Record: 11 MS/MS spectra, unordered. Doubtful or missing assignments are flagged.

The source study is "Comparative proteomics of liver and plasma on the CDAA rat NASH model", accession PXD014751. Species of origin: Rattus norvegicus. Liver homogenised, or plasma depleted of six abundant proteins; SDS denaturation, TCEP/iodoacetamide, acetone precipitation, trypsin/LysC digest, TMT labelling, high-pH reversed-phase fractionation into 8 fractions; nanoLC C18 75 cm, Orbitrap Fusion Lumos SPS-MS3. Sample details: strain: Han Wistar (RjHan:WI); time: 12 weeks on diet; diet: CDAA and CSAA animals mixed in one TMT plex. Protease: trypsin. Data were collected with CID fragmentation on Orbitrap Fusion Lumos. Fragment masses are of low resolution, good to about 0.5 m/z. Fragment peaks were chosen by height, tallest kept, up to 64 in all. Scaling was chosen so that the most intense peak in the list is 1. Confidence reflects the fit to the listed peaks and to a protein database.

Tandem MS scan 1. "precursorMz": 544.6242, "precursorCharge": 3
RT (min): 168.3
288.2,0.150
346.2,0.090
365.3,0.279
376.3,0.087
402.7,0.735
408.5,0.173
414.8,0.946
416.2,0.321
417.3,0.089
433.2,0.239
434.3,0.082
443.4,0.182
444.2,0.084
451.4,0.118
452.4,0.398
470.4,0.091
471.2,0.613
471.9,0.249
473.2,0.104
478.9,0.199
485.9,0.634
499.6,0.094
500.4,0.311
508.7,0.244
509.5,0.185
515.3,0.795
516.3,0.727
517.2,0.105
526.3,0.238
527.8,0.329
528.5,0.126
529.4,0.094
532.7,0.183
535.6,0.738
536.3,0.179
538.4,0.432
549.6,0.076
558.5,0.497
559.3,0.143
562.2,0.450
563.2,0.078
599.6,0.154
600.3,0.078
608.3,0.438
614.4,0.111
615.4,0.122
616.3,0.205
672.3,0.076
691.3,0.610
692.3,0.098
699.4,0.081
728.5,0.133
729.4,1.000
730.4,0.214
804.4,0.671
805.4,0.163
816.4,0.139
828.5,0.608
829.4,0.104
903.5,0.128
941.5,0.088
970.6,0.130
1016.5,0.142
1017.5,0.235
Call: [TMT6plex]-GN[Deamidated]DVLVIEC[Carbamidomethyl]NLR
Certainty: moderate
Ion assignments: [(288.2, "y2"), (346.2, "y5++"), (402.7, "y6++"), (414.8, "b6++"), (452.4, "y7++"), (471.2, "b7++"), (508.7, "y8++"), (535.6, "b8++"), (558.5, "y9++"), (562.2, "y4"), (563.2, "y4 M+1"), (616.3, "b4"), (691.3, "y5"), (692.3, "y5 M+1"), (729.4, "b5 or b11++"), (804.4, "y6"), (805.4, "y6 M+1"), (828.5, "b6"), (829.4, "b6 M+1"), (903.5, "y7"), (941.5, "b7"), (1016.5, "y8")]

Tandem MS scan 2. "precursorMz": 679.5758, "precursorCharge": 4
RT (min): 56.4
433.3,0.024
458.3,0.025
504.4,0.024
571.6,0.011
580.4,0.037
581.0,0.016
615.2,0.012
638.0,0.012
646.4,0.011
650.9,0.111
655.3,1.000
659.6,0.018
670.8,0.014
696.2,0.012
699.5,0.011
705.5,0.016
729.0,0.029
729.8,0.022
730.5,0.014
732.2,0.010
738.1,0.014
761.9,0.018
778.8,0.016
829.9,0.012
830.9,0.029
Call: [TMT6plex]-GRK[TMT6plex]DEDSDDESQS[Phospho]SHAGK[TMT6plex]
Certainty: very low
Other possibilities: [TMT6plex]-GRK[TMT6plex]DEDSDDESQSS[Phospho]HAGK[TMT6plex] (very low); [TMT6plex]-GRK[TMT6plex]DEDSDDES[Phospho]QSSHAGK[TMT6plex] (very low); [TMT6plex]-GRK[TMT6plex]DEDS[Phospho]DDESQSSHAGK[TMT6plex] (very low)
Positional isomers that this scan does not fully resolve.
Ion assignments (best match): [(433.3, "y2"), (504.4, "y3"), (580.4, "b6++"), (655.3, "precursor-H3PO4++++")]

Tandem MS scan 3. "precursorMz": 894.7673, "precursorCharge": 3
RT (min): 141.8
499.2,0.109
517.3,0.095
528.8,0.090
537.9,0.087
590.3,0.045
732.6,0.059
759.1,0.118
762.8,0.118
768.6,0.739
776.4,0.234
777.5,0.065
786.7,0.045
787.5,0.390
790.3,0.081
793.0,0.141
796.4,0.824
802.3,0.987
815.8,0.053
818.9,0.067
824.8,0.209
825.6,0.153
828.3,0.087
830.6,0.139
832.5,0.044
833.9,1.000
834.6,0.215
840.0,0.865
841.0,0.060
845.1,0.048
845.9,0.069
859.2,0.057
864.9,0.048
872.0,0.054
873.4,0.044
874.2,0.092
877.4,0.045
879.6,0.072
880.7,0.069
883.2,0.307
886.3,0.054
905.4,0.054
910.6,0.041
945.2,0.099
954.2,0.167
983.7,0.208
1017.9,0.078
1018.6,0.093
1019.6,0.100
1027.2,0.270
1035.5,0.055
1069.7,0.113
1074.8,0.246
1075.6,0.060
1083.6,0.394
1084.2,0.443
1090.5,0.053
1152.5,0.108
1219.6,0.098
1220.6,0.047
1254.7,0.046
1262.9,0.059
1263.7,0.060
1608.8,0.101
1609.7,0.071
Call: [TMT6plex]-TC[Carbamidomethyl]VADENAENC[Carbamidomethyl]DK[TMT6plex]SIHTLF
Certainty: very high
Modifications: a TMT 6/10/11-plex tag on the N-terminus, carbamidomethylation on C2, carbamidomethylation on C11 and a TMT 6/10/11-plex tag on K13 | Share of listed intensity explained: 48% | Organism: Rattus norvegicus
Ion assignments: [(499.2, "y4-H2O"), (517.3, "y4"), (537.9, "y7++"), (590.3, "b3"), (732.6, "y10++"), (768.6, "b16+++"), (776.4, "b5"), (777.5, "b5 M+1"), (802.3, "b17+++"), (832.5, "y12++"), (840.0, "b18+++"), (905.4, "b6"), (945.2, "y14-H2O++"), (954.2, "y14++"), (983.7, "b13++"), (1019.6, "b7"), (1027.2, "b14++"), (1074.8, "y7"), (1075.6, "y7 M+1"), (1083.6, "b15++"), (1090.5, "b8"), (1152.5, "b16++"), (1219.6, "b9"), (1220.6, "b9 M+1"), (1608.8, "b12"), (1609.7, "b12 M+1")]

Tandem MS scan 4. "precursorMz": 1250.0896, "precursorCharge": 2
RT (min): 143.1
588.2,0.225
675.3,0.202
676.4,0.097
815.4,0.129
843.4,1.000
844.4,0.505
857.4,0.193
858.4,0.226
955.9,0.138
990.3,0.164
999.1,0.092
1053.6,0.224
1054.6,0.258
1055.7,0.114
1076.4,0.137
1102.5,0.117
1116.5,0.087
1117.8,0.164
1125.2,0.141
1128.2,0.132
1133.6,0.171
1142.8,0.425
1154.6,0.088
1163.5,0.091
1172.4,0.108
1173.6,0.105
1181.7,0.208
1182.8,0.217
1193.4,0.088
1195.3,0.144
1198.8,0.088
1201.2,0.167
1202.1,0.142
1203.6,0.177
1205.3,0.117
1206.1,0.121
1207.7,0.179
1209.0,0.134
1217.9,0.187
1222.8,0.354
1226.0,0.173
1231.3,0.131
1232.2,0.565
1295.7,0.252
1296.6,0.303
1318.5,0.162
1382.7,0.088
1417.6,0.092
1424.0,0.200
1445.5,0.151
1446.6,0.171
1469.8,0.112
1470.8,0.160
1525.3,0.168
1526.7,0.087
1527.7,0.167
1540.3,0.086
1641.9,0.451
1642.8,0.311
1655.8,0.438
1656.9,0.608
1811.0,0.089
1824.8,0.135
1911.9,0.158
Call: [TMT6plex]-ETQSPAPLQNSSGDPAEEESPV isolated at M+1
Certainty: high
Modifications: a TMT 6/10/11-plex tag on the N-terminus | Share of listed intensity explained: 38% | Organism: Rattus norvegicus
Ion assignments: [(675.3, "b4"), (676.4, "b4 M+1"), (815.4, "a6"), (843.4, "b6"), (844.4, "b6 M+1"), (857.4, "y8"), (1053.6, "b8"), (1116.5, "y11"), (1181.7, "b9"), (1203.6, "y12"), (1295.7, "b10"), (1382.7, "b11"), (1445.5, "y14"), (1446.6, "y14 M+1"), (1469.8, "b12"), (1526.7, "b13"), (1641.9, "b14"), (1642.8, "b14 M+1"), (1655.8, "y16")]

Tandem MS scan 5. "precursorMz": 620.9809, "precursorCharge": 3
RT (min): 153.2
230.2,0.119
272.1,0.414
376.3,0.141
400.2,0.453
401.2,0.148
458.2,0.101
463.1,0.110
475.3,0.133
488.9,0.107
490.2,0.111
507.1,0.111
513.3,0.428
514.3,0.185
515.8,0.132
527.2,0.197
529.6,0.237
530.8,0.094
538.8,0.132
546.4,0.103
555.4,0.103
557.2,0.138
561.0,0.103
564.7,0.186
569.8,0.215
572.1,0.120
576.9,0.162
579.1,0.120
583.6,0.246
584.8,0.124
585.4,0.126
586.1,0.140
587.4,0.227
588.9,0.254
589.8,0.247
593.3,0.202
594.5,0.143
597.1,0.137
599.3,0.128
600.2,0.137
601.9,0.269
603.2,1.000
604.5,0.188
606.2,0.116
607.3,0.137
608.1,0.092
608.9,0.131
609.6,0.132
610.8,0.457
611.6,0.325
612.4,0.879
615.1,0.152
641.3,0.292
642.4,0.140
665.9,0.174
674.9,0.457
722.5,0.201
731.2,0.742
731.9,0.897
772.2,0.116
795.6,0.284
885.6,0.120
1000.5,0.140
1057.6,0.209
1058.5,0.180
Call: [TMT6plex]-YYTDLN[Deamidated]GYQIQPR
Certainty: very high
Modifications: a TMT 6/10/11-plex tag on the N-terminus and deamidation on N6 | Share of listed intensity explained: 41% | Organism: Rattus norvegicus
Ion assignments: [(272.1, "y2"), (400.2, "y3"), (401.2, "y3 M+1"), (488.9, "y8++"), (513.3, "y4"), (514.3, "y4 M+1"), (603.2, "y10++"), (610.8, "b8++"), (615.1, "precursor-H2O+++"), (641.3, "y5"), (642.4, "y5 M+1"), (674.9, "b9++"), (722.5, "b10-H2O++"), (731.9, "b10++"), (795.6, "b11++"), (1000.5, "b6"), (1057.6, "b7")]

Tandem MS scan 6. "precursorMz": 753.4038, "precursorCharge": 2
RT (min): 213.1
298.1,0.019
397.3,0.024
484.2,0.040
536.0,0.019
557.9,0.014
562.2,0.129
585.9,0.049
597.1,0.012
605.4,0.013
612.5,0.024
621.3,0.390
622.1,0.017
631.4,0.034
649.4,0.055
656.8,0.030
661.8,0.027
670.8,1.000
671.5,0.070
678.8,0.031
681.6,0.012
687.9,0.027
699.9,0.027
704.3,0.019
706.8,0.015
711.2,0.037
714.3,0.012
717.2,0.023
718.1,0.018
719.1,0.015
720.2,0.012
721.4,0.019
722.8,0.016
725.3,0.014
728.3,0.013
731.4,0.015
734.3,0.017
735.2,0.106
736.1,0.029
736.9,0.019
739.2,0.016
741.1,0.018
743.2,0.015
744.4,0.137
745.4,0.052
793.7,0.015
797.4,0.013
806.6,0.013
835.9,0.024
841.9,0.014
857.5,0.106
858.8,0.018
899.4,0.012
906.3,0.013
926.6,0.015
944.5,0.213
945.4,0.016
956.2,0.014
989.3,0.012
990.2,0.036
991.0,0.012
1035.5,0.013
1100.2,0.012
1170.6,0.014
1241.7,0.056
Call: [TMT6plex]-LQSGELSPEAVF
Certainty: very high
Modifications: a TMT 6/10/11-plex tag on the N-terminus | Share of listed intensity explained: 18% | Organism: Rattus norvegicus
Ion assignments: [(562.2, "y5"), (631.4, "y6-H2O"), (649.4, "y6"), (857.5, "b6"), (944.5, "b7"), (945.4, "b7 M+1"), (1241.7, "b10")]

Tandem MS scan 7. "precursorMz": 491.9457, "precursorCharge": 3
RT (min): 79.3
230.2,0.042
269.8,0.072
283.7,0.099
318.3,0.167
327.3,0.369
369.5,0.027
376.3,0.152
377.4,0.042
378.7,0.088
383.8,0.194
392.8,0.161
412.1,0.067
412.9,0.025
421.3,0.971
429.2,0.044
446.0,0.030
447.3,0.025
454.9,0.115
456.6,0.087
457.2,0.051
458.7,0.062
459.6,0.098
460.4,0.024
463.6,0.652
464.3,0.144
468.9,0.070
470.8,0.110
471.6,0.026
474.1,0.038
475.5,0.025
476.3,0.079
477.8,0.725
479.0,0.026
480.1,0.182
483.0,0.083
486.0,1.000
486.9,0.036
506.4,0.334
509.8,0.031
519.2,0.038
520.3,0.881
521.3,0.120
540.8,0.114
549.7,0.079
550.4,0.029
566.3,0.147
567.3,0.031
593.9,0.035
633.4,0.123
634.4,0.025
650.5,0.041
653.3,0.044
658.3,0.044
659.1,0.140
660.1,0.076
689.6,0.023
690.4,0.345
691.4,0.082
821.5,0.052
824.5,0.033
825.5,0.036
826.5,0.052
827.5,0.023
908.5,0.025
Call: [TMT6plex]-QAHSMGLGSK[TMT6plex]
Certainty: very high
Modifications: a TMT 6/10/11-plex tag on the N-terminus and a TMT 6/10/11-plex tag on K10 | Share of listed intensity explained: 67% | Organism: Rattus norvegicus
Ion assignments: [(283.7, "b3++"), (327.3, "b4++"), (376.3, "y1"), (377.4, "y1 M+1"), (383.8, "b5-H2O++"), (392.8, "b5++"), (421.3, "b6++"), (429.2, "b2"), (454.9, "y7++"), (477.8, "b7++"), (486.0, "precursor-H2O+++"), (506.4, "b8++"), (520.3, "y3"), (521.3, "y3 M+1"), (540.8, "b9-H2O++"), (566.3, "b3"), (567.3, "b3 M+1"), (633.4, "y4"), (634.4, "y4 M+1"), (653.3, "b4"), (690.4, "y5"), (691.4, "y5 M+1"), (821.5, "y6"), (908.5, "y7")]

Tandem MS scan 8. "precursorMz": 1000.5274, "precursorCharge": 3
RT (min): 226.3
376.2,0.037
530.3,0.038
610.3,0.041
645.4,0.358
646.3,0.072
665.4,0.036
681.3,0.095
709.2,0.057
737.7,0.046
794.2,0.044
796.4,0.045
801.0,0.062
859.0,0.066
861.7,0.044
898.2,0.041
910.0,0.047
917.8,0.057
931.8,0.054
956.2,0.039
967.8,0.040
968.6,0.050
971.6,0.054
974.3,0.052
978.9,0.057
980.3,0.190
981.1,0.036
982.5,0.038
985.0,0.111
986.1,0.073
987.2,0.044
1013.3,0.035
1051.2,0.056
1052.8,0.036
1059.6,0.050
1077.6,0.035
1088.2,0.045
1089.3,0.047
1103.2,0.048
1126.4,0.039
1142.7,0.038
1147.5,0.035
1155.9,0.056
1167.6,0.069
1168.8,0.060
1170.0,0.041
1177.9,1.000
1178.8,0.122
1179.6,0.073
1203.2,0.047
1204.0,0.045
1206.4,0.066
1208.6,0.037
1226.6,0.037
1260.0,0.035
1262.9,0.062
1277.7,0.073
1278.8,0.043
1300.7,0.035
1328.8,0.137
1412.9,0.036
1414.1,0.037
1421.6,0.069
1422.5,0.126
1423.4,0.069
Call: [TMT6plex]-NWDPFYTEILGRPTTLAETMGK[TMT6plex] isolated at M+1
Certainty: high
Modifications: a TMT 6/10/11-plex tag on the N-terminus and a TMT 6/10/11-plex tag on K22 | Share of listed intensity explained: 39%
Ion assignments: [(376.2, "y1"), (530.3, "b2"), (645.4, "b3"), (646.3, "b3 M+1"), (665.4, "y4"), (910.0, "b13++"), (974.3, "y16++"), (1103.2, "b17++"), (1167.6, "b18++"), (1177.9, "y19++"), (1277.7, "y10"), (1278.8, "y10 M+1")]

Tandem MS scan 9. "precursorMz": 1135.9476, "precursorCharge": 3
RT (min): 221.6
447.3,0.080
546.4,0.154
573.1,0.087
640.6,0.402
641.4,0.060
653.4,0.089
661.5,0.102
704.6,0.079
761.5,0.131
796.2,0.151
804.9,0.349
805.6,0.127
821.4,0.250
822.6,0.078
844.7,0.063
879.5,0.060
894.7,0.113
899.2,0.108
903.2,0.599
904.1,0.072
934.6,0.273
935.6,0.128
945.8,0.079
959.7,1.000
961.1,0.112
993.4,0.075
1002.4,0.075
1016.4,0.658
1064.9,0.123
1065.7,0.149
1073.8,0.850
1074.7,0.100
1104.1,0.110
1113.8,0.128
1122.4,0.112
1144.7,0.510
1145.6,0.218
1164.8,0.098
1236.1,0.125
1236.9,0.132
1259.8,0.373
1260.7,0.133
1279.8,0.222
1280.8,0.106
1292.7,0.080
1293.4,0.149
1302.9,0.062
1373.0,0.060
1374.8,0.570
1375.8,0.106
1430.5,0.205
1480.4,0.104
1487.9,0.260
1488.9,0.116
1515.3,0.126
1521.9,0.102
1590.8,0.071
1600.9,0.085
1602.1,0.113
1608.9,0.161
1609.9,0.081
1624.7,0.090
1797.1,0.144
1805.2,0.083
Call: [TMT6plex]-YK[TMT6plex]EWVDQNSPVLLDDPILC[Carbamidomethyl]DVAK[TMT6plex] isolated at M+1
Certainty: very high
Modifications: a TMT 6/10/11-plex tag on the N-terminus, a TMT 6/10/11-plex tag on K2, carbamidomethylation on C19 and a TMT 6/10/11-plex tag on K23 | Share of listed intensity explained: 81%
Ion assignments: [(447.3, "y2"), (546.4, "y3"), (573.1, "y8++"), (640.6, "b6++"), (661.5, "y4"), (704.6, "b7++"), (761.5, "b8++"), (804.9, "b9++"), (821.4, "y5"), (822.6, "y5 M+1"), (879.5, "b3"), (899.2, "y14++"), (903.2, "b11++"), (934.6, "y6"), (935.6, "y6 M+1"), (959.7, "b12++"), (1016.4, "b13++"), (1065.7, "b4"), (1073.8, "b14++"), (1144.7, "y8"), (1145.6, "y8 M+1"), (1164.8, "b5"), (1236.1, "b17++"), (1259.8, "y9"), (1260.7, "y9 M+1"), (1279.8, "b6"), (1280.8, "b6 M+1"), (1292.7, "b18++"), (1373.0, "b19++"), (1374.8, "y10"), (1375.8, "y10 M+1"), (1430.5, "b20++"), (1487.9, "y11"), (1488.9, "y11 M+1"), (1515.3, "b22++"), (1521.9, "b8"), (1590.8, "b9-H2O"), (1600.9, "y12"), (1608.9, "b9"), (1609.9, "b9 M+1"), (1797.1, "y14"), (1805.2, "b11")]

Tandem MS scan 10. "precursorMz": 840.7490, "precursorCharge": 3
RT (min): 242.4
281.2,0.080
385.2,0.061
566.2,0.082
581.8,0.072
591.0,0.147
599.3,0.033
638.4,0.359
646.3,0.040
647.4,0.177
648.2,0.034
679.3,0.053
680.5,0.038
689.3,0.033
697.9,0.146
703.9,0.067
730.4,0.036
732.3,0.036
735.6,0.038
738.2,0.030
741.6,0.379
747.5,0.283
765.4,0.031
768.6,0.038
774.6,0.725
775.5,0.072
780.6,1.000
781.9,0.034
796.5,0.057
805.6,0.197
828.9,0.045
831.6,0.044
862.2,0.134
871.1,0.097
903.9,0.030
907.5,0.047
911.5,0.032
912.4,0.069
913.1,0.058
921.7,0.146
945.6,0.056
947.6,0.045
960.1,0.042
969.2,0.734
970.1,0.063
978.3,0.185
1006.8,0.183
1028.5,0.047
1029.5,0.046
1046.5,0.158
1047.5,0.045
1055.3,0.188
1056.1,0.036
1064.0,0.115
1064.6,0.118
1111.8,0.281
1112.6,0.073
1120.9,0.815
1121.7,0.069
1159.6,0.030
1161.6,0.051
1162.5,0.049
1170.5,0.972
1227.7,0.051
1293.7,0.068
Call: [TMT6plex]-SVTEFNGDTITNTMTLGDIVY
Certainty: high
Modifications: a TMT 6/10/11-plex tag on the N-terminus | Share of listed intensity explained: 66% | Organism: Rattus norvegicus
Ion assignments: [(281.2, "y2"), (566.2, "y5"), (591.0, "b9++"), (638.4, "b10-H2O++"), (646.3, "b4"), (647.4, "b10++"), (679.3, "y6"), (697.9, "b11++"), (780.6, "y7"), (805.6, "b13++"), (862.2, "b14-H2O++"), (871.1, "b14++"), (907.5, "b6"), (911.5, "y8"), (921.7, "b15++"), (947.6, "b7-NH3"), (969.2, "b16-H2O++"), (978.3, "b16++"), (1006.8, "b17++"), (1055.3, "b18-H2O++"), (1064.0, "b18++"), (1111.8, "b19-H2O++"), (1120.9, "b19++"), (1170.5, "b20++"), (1227.7, "y11"), (1293.7, "b10")]

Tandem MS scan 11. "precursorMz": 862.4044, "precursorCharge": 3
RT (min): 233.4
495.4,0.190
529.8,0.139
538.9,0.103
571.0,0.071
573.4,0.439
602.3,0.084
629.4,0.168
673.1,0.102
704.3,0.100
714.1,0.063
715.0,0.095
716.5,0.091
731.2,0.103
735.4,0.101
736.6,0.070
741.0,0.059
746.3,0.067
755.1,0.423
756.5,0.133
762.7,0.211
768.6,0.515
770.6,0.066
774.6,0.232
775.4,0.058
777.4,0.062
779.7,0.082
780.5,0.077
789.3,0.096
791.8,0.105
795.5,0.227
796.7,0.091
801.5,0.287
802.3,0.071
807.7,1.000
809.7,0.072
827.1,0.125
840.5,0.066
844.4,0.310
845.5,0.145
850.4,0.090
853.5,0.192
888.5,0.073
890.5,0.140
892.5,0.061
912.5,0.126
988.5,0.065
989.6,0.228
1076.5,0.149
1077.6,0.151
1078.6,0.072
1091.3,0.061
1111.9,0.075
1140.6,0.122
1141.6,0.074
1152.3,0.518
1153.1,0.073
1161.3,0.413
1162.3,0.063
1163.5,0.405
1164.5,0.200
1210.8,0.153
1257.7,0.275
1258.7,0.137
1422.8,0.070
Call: [TMT6plex]-SGQGDSEVSSPFTPVADEDSVVF
Certainty: low
Ion assignments: [(495.4, "b8++"), (704.3, "b12++"), (755.1, "b13++"), (888.5, "b16++"), (890.5, "b7"), (989.6, "b8"), (1076.5, "b9"), (1077.6, "y10"), (1078.6, "y10 M+1"), (1152.3, "b21-H2O++"), (1161.3, "b21++"), (1163.5, "b10"), (1164.5, "b10 M+1"), (1210.8, "b22++"), (1422.8, "y13")]